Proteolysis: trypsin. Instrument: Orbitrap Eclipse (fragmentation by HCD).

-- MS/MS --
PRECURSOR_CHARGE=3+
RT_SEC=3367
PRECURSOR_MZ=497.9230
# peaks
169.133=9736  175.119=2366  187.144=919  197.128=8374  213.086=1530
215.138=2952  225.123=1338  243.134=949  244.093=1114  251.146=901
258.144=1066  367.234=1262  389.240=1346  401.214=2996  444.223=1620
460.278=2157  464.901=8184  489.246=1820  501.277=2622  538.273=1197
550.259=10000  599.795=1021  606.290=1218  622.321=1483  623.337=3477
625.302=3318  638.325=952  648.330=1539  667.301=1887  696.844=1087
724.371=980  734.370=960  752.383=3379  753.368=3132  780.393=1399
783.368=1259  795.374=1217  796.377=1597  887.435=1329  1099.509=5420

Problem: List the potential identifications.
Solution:
- VPPVPDYVSHPER - 99%

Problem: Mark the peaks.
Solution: 550.259 = y(9)^2, 169.133 = a(2), 197.128 = b(2), 464.901 = y(12)^3, 1099.509 = y(9), 625.302 = y(5), 401.214 = y(3), 175.119 = y(1), 444.223 = y(7)^2, 648.330 = y(11)^2, 213.086 = int PD, 887.435 = y(7), 538.273 = y(4), 696.844 = y(12)^2, 599.795 = y(10)^2, 724.371 = y(6)